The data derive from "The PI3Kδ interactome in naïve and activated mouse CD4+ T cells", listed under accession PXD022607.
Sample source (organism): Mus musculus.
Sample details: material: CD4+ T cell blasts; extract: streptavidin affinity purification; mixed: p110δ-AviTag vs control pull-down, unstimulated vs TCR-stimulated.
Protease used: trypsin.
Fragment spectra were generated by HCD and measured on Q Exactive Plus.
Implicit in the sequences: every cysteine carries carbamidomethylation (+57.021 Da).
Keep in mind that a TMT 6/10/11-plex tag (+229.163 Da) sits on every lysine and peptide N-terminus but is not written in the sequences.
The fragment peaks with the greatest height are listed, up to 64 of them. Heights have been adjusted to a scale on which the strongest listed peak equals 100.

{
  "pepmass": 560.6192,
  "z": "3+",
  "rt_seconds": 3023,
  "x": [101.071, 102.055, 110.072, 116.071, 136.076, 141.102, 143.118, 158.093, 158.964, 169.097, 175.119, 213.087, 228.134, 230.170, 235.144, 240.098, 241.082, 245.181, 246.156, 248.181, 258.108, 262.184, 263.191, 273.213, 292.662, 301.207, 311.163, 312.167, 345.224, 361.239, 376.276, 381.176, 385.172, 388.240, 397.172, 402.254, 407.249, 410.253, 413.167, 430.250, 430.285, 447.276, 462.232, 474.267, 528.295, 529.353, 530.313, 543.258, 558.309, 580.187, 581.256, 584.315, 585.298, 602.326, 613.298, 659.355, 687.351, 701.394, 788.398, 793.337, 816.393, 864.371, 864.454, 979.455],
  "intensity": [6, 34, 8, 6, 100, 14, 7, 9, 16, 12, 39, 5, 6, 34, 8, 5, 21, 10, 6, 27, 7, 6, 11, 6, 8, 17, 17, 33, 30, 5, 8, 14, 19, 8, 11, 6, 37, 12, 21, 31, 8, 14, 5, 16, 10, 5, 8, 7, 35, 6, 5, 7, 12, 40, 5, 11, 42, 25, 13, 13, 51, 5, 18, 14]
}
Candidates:
1. AEQEEYVQEGIR (prob. 99%)
Molecular formula: C69[13C]4H115N18[15N]O26
Precursor mass error: -0.4 ppm
Bonds covered: 10 of 11
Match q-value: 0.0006
Observed mass: 1678.836 Da
Peak annotations:
| m/z | ion |
|---|---|
| 175.119 | y1 |
| 345.224 | y3 |
| 474.267 | y4 |
| 602.326 | y5 |
| 701.394 | y6 |
| 864.454 | y7 |
| 301.207 | b1 |
| 430.250 | b2 |
| 558.309 | b3 |
| 687.351 | b4 |
| 816.393 | b5 |
| 979.455 | b6 |
| 158.093 | y1-17 |
| 584.315 | y5-18 |
| 585.298 | y5-17 |
| 292.662 | y5-18^2 |
| 273.213 | a1 |
| 402.254 | a2 |
| 530.313 | a3 |
| 659.355 | a4 |
| 788.398 | a5 |
| 228.134 | int VQ |
| 240.098 | int EQ-18 |
| 258.108 | int EQ |
| 101.071 | Imm-Q |
| 102.055 | Imm-E |
| 136.076 | Imm-Y |
| 230.170 | intact tag |